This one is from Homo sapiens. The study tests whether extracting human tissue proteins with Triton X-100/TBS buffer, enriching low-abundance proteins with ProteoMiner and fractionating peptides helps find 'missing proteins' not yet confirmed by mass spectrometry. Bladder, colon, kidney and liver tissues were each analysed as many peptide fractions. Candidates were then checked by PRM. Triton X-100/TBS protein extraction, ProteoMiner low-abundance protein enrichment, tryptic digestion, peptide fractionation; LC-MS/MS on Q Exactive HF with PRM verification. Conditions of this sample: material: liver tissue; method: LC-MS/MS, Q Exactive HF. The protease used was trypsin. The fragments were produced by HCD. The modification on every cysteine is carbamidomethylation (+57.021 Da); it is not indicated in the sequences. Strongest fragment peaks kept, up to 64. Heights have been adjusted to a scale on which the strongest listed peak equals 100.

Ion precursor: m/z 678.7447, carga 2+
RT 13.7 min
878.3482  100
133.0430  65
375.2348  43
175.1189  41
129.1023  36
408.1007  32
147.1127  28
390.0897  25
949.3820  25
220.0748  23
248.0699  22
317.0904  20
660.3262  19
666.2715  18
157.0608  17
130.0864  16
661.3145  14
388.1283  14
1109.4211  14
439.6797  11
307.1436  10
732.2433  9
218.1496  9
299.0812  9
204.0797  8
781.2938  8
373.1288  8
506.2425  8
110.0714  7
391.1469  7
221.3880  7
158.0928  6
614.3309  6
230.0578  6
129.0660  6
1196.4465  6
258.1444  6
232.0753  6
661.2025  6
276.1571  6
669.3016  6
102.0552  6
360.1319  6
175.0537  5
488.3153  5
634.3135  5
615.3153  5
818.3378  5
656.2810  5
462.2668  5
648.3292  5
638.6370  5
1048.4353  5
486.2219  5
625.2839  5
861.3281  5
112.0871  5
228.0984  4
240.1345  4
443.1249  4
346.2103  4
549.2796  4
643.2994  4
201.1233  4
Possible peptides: {"CSCAPDCCQAK": 0.99}
Molecular formula: C49H81N17O20S4; Bonds covered: 10 of 10; From protein: Alanine--glyoxylate aminotransferase 2, mitochondrial (AGXT2, Q9BYV1); Protein positions: 252-262; Protein's organism: Homo sapiens; Observed mass: 1355.475 Da; Order not fixed by the main ion series: none
Interpreted peaks:
129.1023 y1-18
130.0864 y1-17
133.0430 a1
147.1127 y1
201.1233 y2-17
204.0797 CA-28 internal
218.1496 y2
220.0748 a2
230.0578 b2-18
232.0753 CA internal
248.0699 b2
346.2103 y3
360.1319 CQA internal
390.0897 b3-18
391.1469 y6^2
408.1007 b3
439.6797 y7^2
506.2425 y4
661.2025 PDCCQ internal
666.2715 y5
732.2433 PDCCQA internal
781.2938 y6
861.3281 y7-17
878.3482 y7
949.3820 y8
1109.4211 y9
1196.4465 y10